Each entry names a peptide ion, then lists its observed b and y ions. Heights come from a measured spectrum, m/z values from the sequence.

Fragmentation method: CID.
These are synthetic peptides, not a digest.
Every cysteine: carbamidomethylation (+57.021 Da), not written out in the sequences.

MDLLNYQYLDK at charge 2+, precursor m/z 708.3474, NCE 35
```
247.075;8 [b2]
262.140;7 [y2]
360.159;31 [b3]
375.224;7 [y3]
473.243;16 [b4]
528.772;1 [y8²⁺]
538.287;25 [y4]
585.314;17 [y9²⁺]
587.286;12 [b5]
642.827;2 [y10²⁺]
666.346;26 [y5]
750.349;8 [b6]
829.409;42 [y6]
878.408;11 [b7]
943.452;100 [y7]
1041.471;5 [b8]
1056.536;40 [y8]
1154.555;10 [b9]
1169.620;18 [y9]
1269.582;9 [b10]
1284.647;5 [y10]
```

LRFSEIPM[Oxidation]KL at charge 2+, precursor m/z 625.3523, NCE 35
```
260.197;8 [y2]
270.192;2 [b2]
309.188;6 [y5²⁺]
407.232;2 [y3]
417.225;2 [y7²⁺]
417.261;2 [b3]
422.240;3 [b7²⁺]
495.758;2 [b8²⁺]
504.285;42 [y4]
504.293;42 [b4]
559.805;17 [b9²⁺]
568.810;14 [y9²⁺]
617.369;11 [y5]
633.336;24 [b5]
746.412;100 [y6]
746.420;100 [b6]
833.444;1 [y7]
843.472;2 [b7]
980.512;2 [y8]
990.508;21 [b8]
1118.603;1 [b9]
1136.613;1 [y9]
```

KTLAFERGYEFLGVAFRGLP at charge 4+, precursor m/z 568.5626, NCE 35
```
172.121;1 [b3²⁺]
229.155;1 [y2]
230.150;1 [b2]
281.173;1 [b5²⁺]
286.176;1 [y3]
295.176;1 [y5²⁺]
330.695;9 [y6²⁺]
343.234;1 [b3]
345.695;1 [b6²⁺]
356.194;1 [b9³⁺]
380.229;4 [y7²⁺]
399.208;1 [b10³⁺]
408.740;5 [y8²⁺]
414.271;1 [b4]
423.745;1 [b7²⁺]
442.277;3 [y4]
448.231;1 [b11³⁺]
452.256;1 [b8²⁺]
465.282;2 [y9²⁺]
485.926;9 [b12³⁺]
537.956;34 [b14³⁺]
538.816;18 [y10²⁺]
561.340;1 [b5]
570.970;1 [y15³⁺]
589.346;33 [y5]
598.309;3 [b10²⁺]
603.338;1 [y11²⁺]
610.658;2 [b16³⁺]
643.672;1 [y17³⁺]
660.383;35 [y6]
662.691;21 [b17³⁺]
671.843;29 [b11²⁺]
681.367;1 [y18³⁺]
684.869;1 [y12²⁺]
713.380;3 [y13²⁺]
728.385;17 [b12²⁺]
756.896;100 [b13²⁺]
759.451;4 [y7]
791.430;1 [y14²⁺]
806.430;61 [b14²⁺]
816.473;9 [y8]
841.949;8 [b15²⁺]
846.483;1 [b7]
903.505;1 [b8]
915.483;1 [b16²⁺]
929.486;1 [y16²⁺]
929.557;1 [y9]
993.533;1 [b17²⁺]
1021.547;1 [y18²⁺]
1022.044;11 [b18²⁺]
1066.568;1 [b9]
```

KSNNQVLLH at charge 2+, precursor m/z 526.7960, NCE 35
```
156.077;38 [y1]
216.134;3 [b2]
222.614;1 [b4²⁺]
241.160;1 [y4²⁺]
269.161;17 [y2]
286.643;1 [b5²⁺]
330.177;1 [b3]
336.177;2 [b6²⁺]
362.211;1 [y6²⁺]
382.245;14 [y3]
419.233;3 [y7²⁺]
444.220;2 [b4]
449.261;4 [b8²⁺]
462.749;4 [y8²⁺]
481.313;10 [y4]
572.279;3 [b5]
609.372;3 [y5]
671.347;11 [b6]
723.415;4 [y6]
784.431;24 [b7]
837.458;12 [y7]
897.515;100 [b8]
924.490;38 [y8]
```

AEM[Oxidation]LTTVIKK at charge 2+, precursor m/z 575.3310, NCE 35
```
201.087;15 [b2]
275.208;21 [y2]
345.231;7 [y6²⁺]
348.122;32 [b3]
388.292;19 [y3]
461.206;36 [b4]
475.291;100 [y8²⁺]
487.360;18 [y4]
502.278;19 [b9²⁺]
539.812;31 [y9²⁺]
562.254;19 [b5]
588.408;29 [y5]
663.302;6 [b6]
689.456;81 [y6]
762.370;15 [b7]
802.540;63 [y7]
875.454;33 [b8]
949.575;36 [y8]
1003.549;53 [b9]
```

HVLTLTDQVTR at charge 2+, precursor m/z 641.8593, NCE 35
```
237.135;28 [b2]
276.167;1 [y2]
309.664;1 [y5²⁺]
333.203;3 [b6²⁺]
350.219;5 [b3]
360.188;1 [y6²⁺]
375.235;1 [y3]
416.730;1 [y7²⁺]
451.266;3 [b4]
467.254;1 [y8²⁺]
503.294;14 [y4]
504.280;3 [b9²⁺]
564.350;8 [b5]
573.330;1 [y10²⁺]
618.321;6 [y5]
665.398;3 [b6]
719.368;18 [y6]
780.425;9 [b7]
832.452;12 [y7]
908.484;1 [b8]
933.500;29 [y8]
1007.552;2 [b9]
1046.584;100 [y9]
1108.600;1 [b10]
1145.652;9 [y10]
```

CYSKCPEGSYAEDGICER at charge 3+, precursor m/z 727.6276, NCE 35
```
270.118;1 [b4²⁺]
289.142;1 [y4²⁺]
304.162;8 [y2]
324.101;11 [b2]
350.133;1 [b5²⁺]
375.166;1 [y6²⁺]
398.659;1 [b6²⁺]
411.133;8 [b3]
439.687;5 [y7²⁺]
463.181;13 [b7²⁺]
464.192;75 [y3]
475.206;9 [y8²⁺]
491.691;5 [b8²⁺]
535.208;20 [b9²⁺]
539.228;6 [b4]
556.737;18 [y9²⁺]
577.276;14 [y4]
600.253;10 [y10²⁺]
616.739;27 [b10²⁺]
628.764;8 [y11²⁺]
634.298;71 [y5]
652.258;59 [b11²⁺]
693.286;3 [y12²⁺]
699.259;26 [b5]
716.779;50 [b12²⁺]
741.812;13 [y13²⁺]
749.325;83 [y6]
774.292;59 [b13²⁺]
796.312;1 [b6]
802.803;20 [b14²⁺]
859.345;36 [b15²⁺]
878.367;100 [y7]
885.875;9 [y15²⁺]
925.354;14 [b7]
939.361;9 [b16²⁺]
949.404;87 [y8]
982.376;7 [b8]
1003.882;6 [b17²⁺]
1010.922;4 [y17²⁺]
1069.408;19 [b9]
1112.468;18 [y9]
1199.500;3 [y10]
1232.471;12 [b10]
1256.521;7 [y11]
1303.508;4 [b11]
1385.564;1 [y12]
1432.551;1 [b12]
1482.617;1 [y13]
1547.578;1 [b13]
1604.599;1 [b14]
1717.683;1 [b15]
```

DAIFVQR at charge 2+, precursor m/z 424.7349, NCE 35
```
175.119;3 [y1]
187.071;17 [b2]
275.161;2 [y4²⁺]
300.155;38 [b3]
303.178;10 [y2]
331.703;33 [y5²⁺]
367.221;2 [y6²⁺]
402.246;28 [y3]
447.224;12 [b4]
546.292;7 [b5]
549.314;100 [y4]
662.398;27 [y5]
674.351;3 [b6]
733.436;1 [y6]
```